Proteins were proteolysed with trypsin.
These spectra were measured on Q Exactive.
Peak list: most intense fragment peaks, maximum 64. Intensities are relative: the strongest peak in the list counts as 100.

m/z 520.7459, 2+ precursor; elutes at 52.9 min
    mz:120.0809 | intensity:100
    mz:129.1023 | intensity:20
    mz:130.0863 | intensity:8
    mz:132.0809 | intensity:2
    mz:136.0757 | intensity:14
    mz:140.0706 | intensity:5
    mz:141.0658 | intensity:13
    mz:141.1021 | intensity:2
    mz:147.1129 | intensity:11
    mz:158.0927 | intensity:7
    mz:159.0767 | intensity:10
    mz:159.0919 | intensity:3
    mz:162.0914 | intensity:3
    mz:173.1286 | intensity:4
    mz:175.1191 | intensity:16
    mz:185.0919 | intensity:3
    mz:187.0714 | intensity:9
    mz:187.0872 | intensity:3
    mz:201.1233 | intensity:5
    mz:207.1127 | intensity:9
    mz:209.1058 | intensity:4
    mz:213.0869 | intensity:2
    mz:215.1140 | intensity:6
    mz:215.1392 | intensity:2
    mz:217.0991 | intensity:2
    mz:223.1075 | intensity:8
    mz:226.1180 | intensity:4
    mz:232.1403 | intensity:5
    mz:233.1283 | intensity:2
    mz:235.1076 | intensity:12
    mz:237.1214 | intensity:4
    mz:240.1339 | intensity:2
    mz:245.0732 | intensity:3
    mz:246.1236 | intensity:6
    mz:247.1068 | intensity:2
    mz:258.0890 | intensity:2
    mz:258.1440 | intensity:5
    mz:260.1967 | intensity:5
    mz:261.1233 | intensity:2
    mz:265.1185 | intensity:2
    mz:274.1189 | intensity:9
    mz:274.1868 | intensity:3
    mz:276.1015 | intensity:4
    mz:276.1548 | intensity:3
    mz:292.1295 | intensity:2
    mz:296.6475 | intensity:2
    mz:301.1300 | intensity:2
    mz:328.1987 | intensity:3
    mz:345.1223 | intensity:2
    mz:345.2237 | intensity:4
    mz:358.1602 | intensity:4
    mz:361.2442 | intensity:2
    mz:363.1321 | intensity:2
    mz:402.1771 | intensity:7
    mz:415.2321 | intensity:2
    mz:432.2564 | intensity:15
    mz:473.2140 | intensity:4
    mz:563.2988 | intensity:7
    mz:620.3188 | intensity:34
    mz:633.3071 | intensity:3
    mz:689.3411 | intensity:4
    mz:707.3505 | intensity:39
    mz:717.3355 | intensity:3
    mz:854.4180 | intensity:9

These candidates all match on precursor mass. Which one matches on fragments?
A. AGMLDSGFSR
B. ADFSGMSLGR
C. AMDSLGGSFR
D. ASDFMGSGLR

B, sequence ADFSGMSLGR.

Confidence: confident
What each peak is:
imm. F 120.0809
y1-NH3 158.0927
a2 159.0767
int(SL-CO) 173.1286
y1 175.1191
b2 187.0714
int(SL) 201.1233
int(FS-CO) 207.1127
y2-NH3 215.1140
int(FS-H2O) 217.0991
y2 232.1403
int(FS) 235.1076
int(SLG-H2O) 240.1339
int(SGM-H2O) 258.0890
int(SLG) 258.1440
int(FSG-H2O) 274.1189
int(SGM) 276.1015
int(FSG) 292.1295
y3-NH3 328.1987
y3 345.2237
int(SGMS) 363.1321
y4-NH3 415.2321
y4 432.2564
y5 563.2988
y6 620.3188
y7-H2O 689.3411
y7 707.3505
y8 854.4180